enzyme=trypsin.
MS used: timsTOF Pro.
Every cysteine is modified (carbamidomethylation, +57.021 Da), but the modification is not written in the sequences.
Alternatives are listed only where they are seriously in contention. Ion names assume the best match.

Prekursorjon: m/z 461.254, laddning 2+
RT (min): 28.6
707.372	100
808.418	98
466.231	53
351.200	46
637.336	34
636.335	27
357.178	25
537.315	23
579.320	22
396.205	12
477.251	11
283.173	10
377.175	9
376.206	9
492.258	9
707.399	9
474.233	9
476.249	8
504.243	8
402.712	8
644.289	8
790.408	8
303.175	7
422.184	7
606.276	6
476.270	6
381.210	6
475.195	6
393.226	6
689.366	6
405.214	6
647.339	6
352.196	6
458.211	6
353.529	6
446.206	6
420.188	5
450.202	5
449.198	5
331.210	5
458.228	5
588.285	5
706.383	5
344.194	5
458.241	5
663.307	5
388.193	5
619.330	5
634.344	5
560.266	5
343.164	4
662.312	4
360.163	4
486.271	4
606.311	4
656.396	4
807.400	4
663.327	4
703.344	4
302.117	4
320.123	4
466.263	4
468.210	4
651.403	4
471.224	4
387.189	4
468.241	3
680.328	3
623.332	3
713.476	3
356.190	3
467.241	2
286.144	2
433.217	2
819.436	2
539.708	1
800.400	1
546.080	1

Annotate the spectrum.
* 351.200 = y3 +FGK
* 466.231 = y4 +D
* 579.320 = y5 +I
* 636.335 = y6 +G
* 707.372 = y7 +A
* 808.418 = y8 +T
* 449.198 = y4-NH3
* 689.366 = y7-H2O
* 790.408 = y8-H2O
* 396.205 = y8-NH3^2+
* 320.123 = DFG internal
* 357.178 = AGID internal

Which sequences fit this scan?
ITAGIDFGK
How sure: 99%
Close rivals: nothing close

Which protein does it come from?
Heme transporter BhuA (bhuA, Q576D7), residues 341 to 349.

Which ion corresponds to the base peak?
m/z: 707.372 | Ion: y7 | Description: the last 7 residues (AGIDFGK), charge 1+